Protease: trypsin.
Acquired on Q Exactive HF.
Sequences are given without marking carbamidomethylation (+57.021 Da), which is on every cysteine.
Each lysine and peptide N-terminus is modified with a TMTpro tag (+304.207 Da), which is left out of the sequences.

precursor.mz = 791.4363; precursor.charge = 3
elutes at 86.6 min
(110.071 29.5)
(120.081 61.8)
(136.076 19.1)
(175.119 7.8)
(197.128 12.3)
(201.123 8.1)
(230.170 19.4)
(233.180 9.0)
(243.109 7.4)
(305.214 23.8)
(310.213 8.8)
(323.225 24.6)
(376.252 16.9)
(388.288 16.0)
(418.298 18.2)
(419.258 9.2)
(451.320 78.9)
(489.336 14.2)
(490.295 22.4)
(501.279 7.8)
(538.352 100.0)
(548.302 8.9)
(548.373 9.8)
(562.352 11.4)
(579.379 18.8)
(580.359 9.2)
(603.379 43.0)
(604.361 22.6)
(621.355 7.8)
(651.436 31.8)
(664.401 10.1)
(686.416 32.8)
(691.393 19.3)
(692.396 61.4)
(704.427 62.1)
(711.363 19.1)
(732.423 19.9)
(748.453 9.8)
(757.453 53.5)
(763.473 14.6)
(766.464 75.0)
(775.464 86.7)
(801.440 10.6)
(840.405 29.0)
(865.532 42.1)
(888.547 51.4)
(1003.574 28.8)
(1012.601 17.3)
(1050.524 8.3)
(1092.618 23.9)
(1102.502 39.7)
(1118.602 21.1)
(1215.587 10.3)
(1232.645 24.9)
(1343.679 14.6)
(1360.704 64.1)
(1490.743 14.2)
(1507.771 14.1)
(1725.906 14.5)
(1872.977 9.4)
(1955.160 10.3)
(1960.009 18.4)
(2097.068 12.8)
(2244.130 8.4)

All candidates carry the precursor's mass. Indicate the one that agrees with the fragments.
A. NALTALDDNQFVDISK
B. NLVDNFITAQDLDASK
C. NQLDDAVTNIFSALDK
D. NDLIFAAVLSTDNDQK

Choice A, NALTALDDNQFVDISK. Matched b and y ions: 17 for A, 3 for B, 2 for C and 4 for D.

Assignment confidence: 0.99
Assignments: F immonium = 120.081, IS internal = 201.123, NQ internal = 243.109, intact tag = 305.214, b1 = 419.258, y1 = 451.320, b2 = 490.295, y2 = 538.352, b3 = 603.379, y3 = 651.436, b4-H2O = 686.416, b4 = 704.427, y4-H2O = 748.453, b5-H2O = 757.453, y4 = 766.464, b5 = 775.464, y5 = 865.532, b6 = 888.547, b7 = 1003.574, y6 = 1012.601, b8 = 1118.602, b9 = 1232.645, b10-NH3 = 1343.679, b10 = 1360.704, b11-NH3 = 1490.743, b11 = 1507.771